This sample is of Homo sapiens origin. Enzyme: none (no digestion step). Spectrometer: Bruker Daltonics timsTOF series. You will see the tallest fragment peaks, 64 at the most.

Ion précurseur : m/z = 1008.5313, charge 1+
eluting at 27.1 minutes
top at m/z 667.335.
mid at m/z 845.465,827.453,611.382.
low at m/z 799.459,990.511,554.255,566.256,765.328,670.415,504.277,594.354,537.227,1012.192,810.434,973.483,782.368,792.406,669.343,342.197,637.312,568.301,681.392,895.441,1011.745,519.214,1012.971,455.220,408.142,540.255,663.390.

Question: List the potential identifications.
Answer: LLDIRSEY (near certain)

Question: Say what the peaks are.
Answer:
342.197,b3
537.227,y4-NH3
554.255,y4
594.354,b5-NH3
611.382,b5
667.335,y5
681.392,b6-NH3
765.328,y6-NH3
782.368,y6
799.459,a7
810.434,b7-NH3
827.453,b7
895.441,y7
990.511,precursor-H2O

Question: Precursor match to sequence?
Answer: Error -4.7 ppm vs. calculated m/z 1008.5360.